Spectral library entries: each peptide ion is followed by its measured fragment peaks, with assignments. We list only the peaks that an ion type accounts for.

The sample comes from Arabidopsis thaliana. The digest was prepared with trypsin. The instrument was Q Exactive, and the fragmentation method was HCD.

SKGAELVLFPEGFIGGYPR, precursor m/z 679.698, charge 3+
175.1191	30	y1
199.1090	21	b2-NH3
546.7726	18	y10++
549.2799	100	y5
586.3198	23	b6
662.3616	37	y6
685.3850	20	b7
798.4699	29	b8
866.4550	56	y8
945.5401	18	b9
995.5014	41	y9
1092.5409	86	y10
Chance of being right: 99%

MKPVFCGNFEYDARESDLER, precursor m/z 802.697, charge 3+
169.1336	26	PV-CO internal
175.1189	14	y1
197.1285	17	PV internal
260.1422	4	b2
417.2453	23	y3
488.2469	19	y8++
619.3148	5	y5
627.2905	6	y10++
716.3199	6	y18+++
765.3508	6	y12++
822.3647	3	y13++
850.8804	14	y14++
902.3845	27	y15++
958.4566	4	y8-NH3
967.4198	3	y16-NH3++
975.4934	10	y8
975.9161	72	y16++
1025.4539	24	y17++
1064.9757	3	y18-H2O++
1065.4751	9	y18-NH3++
1073.9789	100	y18++
1236.5422	4	y10-NH3
1972.8469	4	b17-NH3
Chance of being right: 99%